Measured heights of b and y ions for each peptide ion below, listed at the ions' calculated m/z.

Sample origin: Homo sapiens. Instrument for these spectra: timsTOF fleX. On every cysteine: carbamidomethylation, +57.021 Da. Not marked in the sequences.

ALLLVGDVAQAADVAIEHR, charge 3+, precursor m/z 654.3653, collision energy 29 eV
411.297 50 b4
554.305 51 y4
555.289 93 y10++
590.807 100 y11++
625.342 54 y5
726.365 71 y14++
775.900 11 y15++
832.442 73 y16++
839.437 56 y7
888.984 70 y17++
910.474 99 y8
981.511 55 y9
1180.607 71 y11

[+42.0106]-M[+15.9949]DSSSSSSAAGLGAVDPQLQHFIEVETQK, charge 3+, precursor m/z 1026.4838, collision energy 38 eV
392.112 62 b3
479.144 30 b4
566.176 68 b5
604.330 93 y5
653.208 12 b6
733.373 11 y6
740.240 14 b7
827.272 32 b8
856.436 27 y14++
898.309 56 b9
905.970 55 y15++
941.489 63 y16++
970.000 70 y17++
1026.368 70 b11
1026.542 43 y18++
1055.052 58 y19++
1090.571 42 y20++
1126.089 85 y21++
1130.584 11 y9
1139.452 55 b12
1169.605 61 y22++
1213.122 60 y23++
1237.561 51 b24++
1256.638 65 y24++
1258.643 44 y10
1300.154 24 y25++
1343.670 100 y26++
1351.616 26 b26++
1387.186 24 y27++
1444.699 69 y28++

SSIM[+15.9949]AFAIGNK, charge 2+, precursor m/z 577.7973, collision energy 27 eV
288.155 34 b3
318.177 100 y3
431.261 7 y4
435.191 55 b4
502.298 45 y5
506.228 49 b5
649.367 35 y6
653.296 45 b6
720.404 88 y7
724.333 39 b7
837.417 7 b8
867.439 98 y8
894.439 7 b9
980.523 50 y9
1067.555 18 y10

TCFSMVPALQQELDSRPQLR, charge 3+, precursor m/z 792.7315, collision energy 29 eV
262.086 13 b2
378.727 45 y6++
409.154 45 b3
496.186 49 b4
513.314 41 y4
627.227 15 b5
669.415 15 y5
685.363 47 y11++
726.295 41 b6
741.905 47 y12++
756.448 23 y6
825.950 47 y14++
875.484 100 y15++
894.385 27 b8
941.004 51 y16++
984.520 49 y17++
984.559 33 y8
1058.054 56 y18++
1101.538 7 b19++
1620.740 40 b14

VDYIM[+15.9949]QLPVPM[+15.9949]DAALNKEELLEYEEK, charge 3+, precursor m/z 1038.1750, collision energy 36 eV
378.166 67 b3
491.250 35 b4
638.285 33 b5
766.344 39 b6
804.412 39 y13++
879.428 32 b7
1019.488 77 y17++
1052.515 88 y8
1075.549 76 b9
1095.526 100 b19++
1117.548 95 y19++
1152.068 60 b20++
1174.091 60 y20++
1208.611 29 b21++
1354.664 27 b23++

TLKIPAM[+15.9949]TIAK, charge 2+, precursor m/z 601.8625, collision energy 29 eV
343.234 29 b3
432.282 52 y4
456.318 36 b4
624.408 32 b6
650.354 37 y6
747.407 100 y7
860.491 27 y8
872.491 16 b8
988.586 42 y9

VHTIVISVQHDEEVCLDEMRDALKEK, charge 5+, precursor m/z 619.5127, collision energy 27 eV
451.266 45 b4
550.335 82 b5
617.808 42 y10++
663.419 52 b6
674.350 100 y11++
744.378 68 b13++
754.366 10 y12++
793.912 95 b14++

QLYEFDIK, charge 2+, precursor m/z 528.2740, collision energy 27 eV
260.197 28 y2
375.224 17 y3
405.213 24 b3
522.292 33 y4
651.335 100 y5
814.398 85 y6
927.482 38 y7

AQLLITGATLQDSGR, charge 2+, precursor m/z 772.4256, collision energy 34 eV
313.187 100 b3
426.271 61 b4
434.199 59 y4
539.355 43 b5
562.258 68 y5
640.403 24 b6
675.342 66 y6
697.424 11 b7
776.390 61 y7
847.427 76 y8
869.509 52 b9
904.448 30 y9
982.593 33 b10
1005.496 33 y10
1118.580 23 y11
1231.664 44 y12

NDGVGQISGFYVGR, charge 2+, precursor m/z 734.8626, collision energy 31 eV
287.099 24 b3
331.209 45 y3
386.167 34 b4
571.247 37 b6
684.331 25 b7
698.362 37 y6
785.394 100 y7
898.478 24 y8
975.453 27 b10
1026.537 10 y9
1083.558 32 y10
1138.516 18 b11
1239.648 45 y12

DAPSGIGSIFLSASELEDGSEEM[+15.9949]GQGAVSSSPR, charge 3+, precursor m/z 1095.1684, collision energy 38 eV
359.204 45 y3
371.156 70 b4
446.236 30 y4
533.268 100 y5
541.262 46 b6
546.759 62 y11++
598.283 32 b7
611.280 68 y12++
632.336 66 y6
675.801 46 y13++
685.315 35 b8
703.373 58 y7
719.317 43 y14++
760.395 35 y8
798.399 55 b9
805.342 54 y16++
869.863 45 y17++
888.453 26 y9
926.405 52 y18++
945.468 97 b10
945.475 19 y10
990.926 55 y19++
1034.442 18 y20++
1058.552 32 b11
1069.961 39 y21++
1092.510 44 y11
1113.477 70 y22++
1145.584 35 b12
1170.019 18 y23++
1216.621 47 b13
1221.553 33 y12
1243.553 48 y24++
1343.611 26 y26++
1350.595 7 y13
1372.122 48 y27++
1428.664 40 y28++
1432.695 31 b15

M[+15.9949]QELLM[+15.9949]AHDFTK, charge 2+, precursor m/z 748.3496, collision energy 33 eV
395.229 14 y3
405.144 51 b3
510.256 100 y4
518.228 68 b4
631.312 56 b5
647.315 84 y5
718.352 86 y6
778.347 35 b6
865.387 19 y7
1091.555 63 y9
1101.470 60 b9
1220.598 14 y10

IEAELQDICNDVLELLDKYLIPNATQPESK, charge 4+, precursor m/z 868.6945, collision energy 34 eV
443.214 51 b4
460.240 100 y4
486.243 74 y9++
588.299 50 y5
684.356 71 b6
689.346 35 y6
760.384 63 y7
799.383 55 b7
802.420 75 y14++
858.962 56 y15++
874.427 61 y8
912.467 59 b8
971.479 75 y9
1036.567 41 y18++
1084.563 56 y10
1138.062 53 b19++
1186.541 22 b10
1194.604 53 b20++
1200.636 30 y21++
1251.146 20 b21++

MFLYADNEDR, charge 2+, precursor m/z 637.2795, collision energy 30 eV
392.200 100 b3
533.231 61 y4
626.301 97 b5
648.258 73 y5
719.295 74 y6
882.359 74 y7
995.443 87 y8
1142.511 55 y9